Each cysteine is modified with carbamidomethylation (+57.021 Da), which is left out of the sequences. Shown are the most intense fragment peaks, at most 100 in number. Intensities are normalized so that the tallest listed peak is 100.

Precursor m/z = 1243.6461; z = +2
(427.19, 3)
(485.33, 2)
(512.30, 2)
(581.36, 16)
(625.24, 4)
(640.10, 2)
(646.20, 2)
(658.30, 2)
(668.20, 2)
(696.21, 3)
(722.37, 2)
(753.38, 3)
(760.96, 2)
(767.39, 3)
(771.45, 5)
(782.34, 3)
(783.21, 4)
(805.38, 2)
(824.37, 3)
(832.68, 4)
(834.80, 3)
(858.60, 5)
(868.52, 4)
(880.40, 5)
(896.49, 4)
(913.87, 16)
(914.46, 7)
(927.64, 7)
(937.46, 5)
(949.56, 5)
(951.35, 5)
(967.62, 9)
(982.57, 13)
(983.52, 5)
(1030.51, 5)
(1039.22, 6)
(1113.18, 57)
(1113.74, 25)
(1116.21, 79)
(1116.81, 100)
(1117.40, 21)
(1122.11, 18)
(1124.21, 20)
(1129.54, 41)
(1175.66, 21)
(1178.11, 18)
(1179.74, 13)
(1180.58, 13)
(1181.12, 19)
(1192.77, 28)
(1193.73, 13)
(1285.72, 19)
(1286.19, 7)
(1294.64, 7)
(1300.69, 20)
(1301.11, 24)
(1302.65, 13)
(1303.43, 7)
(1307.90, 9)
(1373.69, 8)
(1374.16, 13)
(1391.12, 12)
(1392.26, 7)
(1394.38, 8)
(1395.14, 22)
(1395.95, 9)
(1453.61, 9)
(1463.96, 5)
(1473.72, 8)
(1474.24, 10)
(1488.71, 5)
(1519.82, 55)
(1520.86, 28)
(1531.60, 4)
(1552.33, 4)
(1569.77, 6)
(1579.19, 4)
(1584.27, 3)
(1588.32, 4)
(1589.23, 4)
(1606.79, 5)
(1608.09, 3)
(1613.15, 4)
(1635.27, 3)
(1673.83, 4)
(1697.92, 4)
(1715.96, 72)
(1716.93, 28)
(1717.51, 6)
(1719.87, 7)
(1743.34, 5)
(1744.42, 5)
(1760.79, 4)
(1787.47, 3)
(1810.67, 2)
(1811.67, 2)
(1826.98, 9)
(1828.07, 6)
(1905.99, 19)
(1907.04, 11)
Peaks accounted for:
mz,ion
581.36,y5
767.39,y7 +AD
880.40,y8 +L
1192.77,y11 +LKA
1307.90,y12 +D
1519.82,y14 +PD
1715.96,y16 +PV
858.60,y16++
427.19,b4
771.45,b7 +SEQ
868.52,b8 +P
967.62,b9 +V
1179.74,b11 +PD
1294.64,b12 +D
1606.79,b15 +LKA
1719.87,b16 +L
1905.99,b18 +AD
1175.66,y11-NH3
1697.92,y16-H2O
1826.98,y17-NH3
753.38,b7-H2O
949.56,b9-H2O
1193.73,y11 M+1
1520.86,y14 M+1
1716.93,y16 M+1
1828.07,y17-NH3 M+1
1907.04,b18 M+1
Matches:
1. ALELSEQPVPDDLKALADGFMVK: 99%
Modifications: none
Chemical formula: C111H180N26O36S
Share of listed intensity explained: 33%

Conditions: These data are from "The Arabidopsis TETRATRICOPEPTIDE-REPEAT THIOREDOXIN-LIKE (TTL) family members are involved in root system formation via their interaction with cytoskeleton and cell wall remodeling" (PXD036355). The sample was sourced from Arabidopsis thaliana. Sample conditions: material: seedlings (2-week-old); extract: anti-GFP immunoprecipitate. Enzyme: trypsin. Data were collected on Orbitrap Fusion. Fragments were measured at unit resolution, so match them within 0.5 m/z.